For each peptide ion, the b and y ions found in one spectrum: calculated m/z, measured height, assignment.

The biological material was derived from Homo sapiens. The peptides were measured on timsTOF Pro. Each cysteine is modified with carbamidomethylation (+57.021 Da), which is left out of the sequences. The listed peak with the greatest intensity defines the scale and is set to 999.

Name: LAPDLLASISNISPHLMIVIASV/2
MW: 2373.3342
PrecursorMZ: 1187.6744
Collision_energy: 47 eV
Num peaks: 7
510.29 416 b5
623.38 325 b6
694.41 549 b7
781.45 633 b8
1095.60 999 b11
1166.66 416 y11
1208.69 982 b12

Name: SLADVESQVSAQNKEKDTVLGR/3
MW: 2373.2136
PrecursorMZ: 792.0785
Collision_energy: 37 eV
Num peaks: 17
387.19 576 b4
459.26 398 y8^2
486.26 618 b5
644.35 999 y11^2
679.87 804 y12^2
723.39 923 y13^2
772.92 728 y14^2
788.46 593 y7
830.39 483 b8
836.95 804 y15^2
880.47 813 y16^2
917.51 703 y8
944.99 779 y17^2
1052.04 186 y19^2
1087.53 567 b11
1087.56 449 y20^2
1159.64 440 y10

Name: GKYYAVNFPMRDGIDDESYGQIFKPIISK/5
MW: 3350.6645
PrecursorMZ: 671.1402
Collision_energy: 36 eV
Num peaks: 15
347.23 999 y3
349.19 275 b3
512.25 360 b4
557.37 307 y5
565.85 283 y10^2
583.29 251 b5
647.38 295 y11^2
682.36 202 b6
685.46 218 y6
690.90 376 y12^2
796.40 202 b7
832.53 283 y7
945.61 409 y8
986.45 324 b17^2
1130.69 287 y10

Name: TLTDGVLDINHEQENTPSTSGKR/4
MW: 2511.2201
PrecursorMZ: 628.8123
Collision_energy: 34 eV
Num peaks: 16
316.19 831 b3
366.70 655 y7^2
447.27 630 y4
548.32 604 y5
587.30 680 b6
635.35 554 y6
732.40 957 y7
735.85 881 y13^2
792.87 999 y14^2
833.45 151 y8
906.93 915 y16^2
947.49 437 y9
963.47 764 y17^2
1076.53 697 y10
1099.03 604 y20^2
1105.51 588 b21^2

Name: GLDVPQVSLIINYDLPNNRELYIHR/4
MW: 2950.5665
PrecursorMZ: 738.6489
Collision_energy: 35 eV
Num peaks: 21
286.14 264 b3
312.18 41 y2
385.21 378 b4
550.80 296 y8^2
607.82 357 y9^2
610.32 345 b6
656.35 999 y10^2
709.39 390 b7
712.89 828 y11^2
770.40 812 y12^2
796.42 292 b8
851.94 252 y13^2
908.96 443 y14^2
909.50 317 b9
965.50 333 y15^2
1022.04 386 y16^2
1022.59 219 b10
1078.58 374 y17^2
1122.10 179 y18^2
1171.63 223 y19^2
1249.72 240 b12